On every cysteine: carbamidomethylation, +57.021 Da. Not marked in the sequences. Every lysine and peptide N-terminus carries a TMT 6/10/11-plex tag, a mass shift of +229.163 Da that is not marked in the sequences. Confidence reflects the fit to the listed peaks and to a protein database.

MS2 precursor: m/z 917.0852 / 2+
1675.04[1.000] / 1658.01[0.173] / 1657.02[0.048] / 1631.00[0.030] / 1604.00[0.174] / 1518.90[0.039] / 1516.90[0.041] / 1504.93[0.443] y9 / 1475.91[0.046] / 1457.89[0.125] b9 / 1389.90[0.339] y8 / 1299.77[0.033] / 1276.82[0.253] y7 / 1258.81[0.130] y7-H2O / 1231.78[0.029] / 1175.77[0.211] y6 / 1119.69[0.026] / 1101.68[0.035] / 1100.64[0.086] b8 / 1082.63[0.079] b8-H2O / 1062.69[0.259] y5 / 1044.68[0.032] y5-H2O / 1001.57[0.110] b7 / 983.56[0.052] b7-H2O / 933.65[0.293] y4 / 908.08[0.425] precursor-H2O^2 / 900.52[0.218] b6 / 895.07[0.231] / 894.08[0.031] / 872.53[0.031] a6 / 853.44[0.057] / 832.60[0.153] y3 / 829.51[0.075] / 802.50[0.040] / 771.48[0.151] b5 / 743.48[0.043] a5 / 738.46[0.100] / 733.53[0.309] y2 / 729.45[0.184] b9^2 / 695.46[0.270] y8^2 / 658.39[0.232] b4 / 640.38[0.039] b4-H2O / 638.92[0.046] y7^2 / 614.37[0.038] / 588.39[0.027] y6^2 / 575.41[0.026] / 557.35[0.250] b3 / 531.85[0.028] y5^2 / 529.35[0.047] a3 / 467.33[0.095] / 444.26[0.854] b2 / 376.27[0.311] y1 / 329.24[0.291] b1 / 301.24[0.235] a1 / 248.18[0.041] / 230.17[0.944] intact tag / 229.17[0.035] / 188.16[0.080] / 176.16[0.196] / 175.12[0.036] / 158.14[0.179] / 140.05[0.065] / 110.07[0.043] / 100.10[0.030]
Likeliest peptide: VDLTLETVKK
Match probability: 99%
PTMs: only the fixed ones
Monoisotopic mass: 1832.1591 Da
Share of listed intensity explained: 71%
Bond coverage: 9 of 9
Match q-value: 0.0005
Organism: Nematostella vectensis

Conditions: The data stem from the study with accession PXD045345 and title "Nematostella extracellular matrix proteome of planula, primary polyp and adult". The specimen is from Nematostella vectensis. Sample conditions: material: decellularized mesoglea (extracellular matrix). The proteins had been digested by trypsin. Mass spectrometer used: Q Exactive.